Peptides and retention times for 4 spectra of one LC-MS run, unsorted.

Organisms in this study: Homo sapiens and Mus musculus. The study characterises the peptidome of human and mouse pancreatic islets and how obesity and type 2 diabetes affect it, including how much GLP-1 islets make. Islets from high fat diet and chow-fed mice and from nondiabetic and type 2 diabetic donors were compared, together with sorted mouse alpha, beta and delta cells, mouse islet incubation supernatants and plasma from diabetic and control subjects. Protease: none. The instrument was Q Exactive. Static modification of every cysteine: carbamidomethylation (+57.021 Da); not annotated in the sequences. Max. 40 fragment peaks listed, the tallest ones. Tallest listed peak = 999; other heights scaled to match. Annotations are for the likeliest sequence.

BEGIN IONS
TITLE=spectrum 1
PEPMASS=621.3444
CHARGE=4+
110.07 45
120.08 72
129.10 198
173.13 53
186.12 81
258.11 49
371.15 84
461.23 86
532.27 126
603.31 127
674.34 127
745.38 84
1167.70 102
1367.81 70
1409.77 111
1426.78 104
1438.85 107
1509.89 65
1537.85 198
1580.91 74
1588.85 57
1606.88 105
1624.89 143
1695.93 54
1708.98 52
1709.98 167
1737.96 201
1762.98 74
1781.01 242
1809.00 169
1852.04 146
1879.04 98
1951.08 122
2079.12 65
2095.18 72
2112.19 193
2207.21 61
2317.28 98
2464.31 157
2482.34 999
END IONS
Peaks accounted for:
461.23: y4
532.27: y5
603.31: y6
674.34: y7
745.38: y8
2112.19: y19
371.15: b4
1537.85: b13
1624.89: b14
1737.96: b15
1809.00: b16
1951.08: b18
2079.12: b20
2207.21: b21
258.11: y2-18
2095.18: y19-17
1606.88: b14-18
2317.28: b22-18
1709.98: a15
1781.01: a16
2482.34: precursor
186.12: int. GK
120.08: imm. F
Sequences that fit:
1) APSDPRLRQFLQKSLAAAAGKQE (very strong)
Eluted at 54.8 min

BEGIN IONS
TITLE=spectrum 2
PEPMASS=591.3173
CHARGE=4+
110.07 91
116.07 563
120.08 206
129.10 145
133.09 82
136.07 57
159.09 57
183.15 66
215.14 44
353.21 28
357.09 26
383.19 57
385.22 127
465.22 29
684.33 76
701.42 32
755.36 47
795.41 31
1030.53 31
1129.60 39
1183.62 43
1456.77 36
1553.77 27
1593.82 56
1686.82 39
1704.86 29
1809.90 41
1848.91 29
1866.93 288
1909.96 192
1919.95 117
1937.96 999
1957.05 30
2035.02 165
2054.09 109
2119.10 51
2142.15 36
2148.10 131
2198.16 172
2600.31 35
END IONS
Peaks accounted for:
116.07: y1
215.14: y2
385.22: b3
684.33: b6
1030.53: b9
1129.60: b10
1456.77: b13
1593.82: b14
1809.90: b16
1866.93: b17
1937.96: b18
2035.02: b19
2148.10: b20
1848.91: b17-18
1919.95: b18-18
1909.96: a18
110.07: imm. H
120.08: imm. F
Sequences that fit:
1) RLDPSDAKFVDVIHTDGAPIVP (very strong)
Eluted at 56.9 min

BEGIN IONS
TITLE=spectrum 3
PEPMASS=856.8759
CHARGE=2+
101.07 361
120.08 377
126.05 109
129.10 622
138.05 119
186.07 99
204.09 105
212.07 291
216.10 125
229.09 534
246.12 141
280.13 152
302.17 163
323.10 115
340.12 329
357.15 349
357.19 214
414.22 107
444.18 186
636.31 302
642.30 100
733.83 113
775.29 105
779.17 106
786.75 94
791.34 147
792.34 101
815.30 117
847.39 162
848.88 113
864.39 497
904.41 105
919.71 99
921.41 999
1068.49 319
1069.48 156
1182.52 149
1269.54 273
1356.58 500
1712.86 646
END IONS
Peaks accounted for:
280.13: y3
636.31: y7
864.39: y9
921.41: y10
1068.49: y11
1182.52: y12
1269.54: y13
1356.58: y14
229.09: b2
357.15: b3
444.18: b4
792.34: b7
847.39: y9-17
904.41: y10-17
733.83: y15-18^2
791.34: y16-17^2
212.07: b2-17
340.12: b3-17
775.29: b7-17
216.10: int. QS
357.19: int. PMK
414.22: int. GPMK
101.07: imm. Q
120.08: imm. F
Sequences that fit:
1) NNQSSNFGPMKGGNFGG (very strong)
Eluted at 38.2 min

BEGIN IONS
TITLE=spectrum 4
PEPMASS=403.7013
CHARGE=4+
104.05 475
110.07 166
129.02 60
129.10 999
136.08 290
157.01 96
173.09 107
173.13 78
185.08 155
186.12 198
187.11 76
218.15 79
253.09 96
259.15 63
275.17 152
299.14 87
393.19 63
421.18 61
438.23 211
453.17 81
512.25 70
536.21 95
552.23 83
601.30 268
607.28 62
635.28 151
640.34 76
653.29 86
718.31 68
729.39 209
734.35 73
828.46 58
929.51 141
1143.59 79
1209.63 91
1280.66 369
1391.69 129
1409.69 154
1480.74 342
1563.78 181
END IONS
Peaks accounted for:
218.15: y2
275.17: y3
438.23: y4
601.30: y5
729.39: y6
828.46: y7
929.51: y8
1143.59: y10
1280.66: y11
1409.69: y12
1480.74: y13
1391.69: y12-18
186.12: int. GK
253.09: int. HD
512.25: int. KYYG
104.05: imm. M
110.07: imm. H
136.08: imm. Y
Sequences that fit:
1) MAEHDVTVKYYGKA (very strong)
Eluted at 32.7 min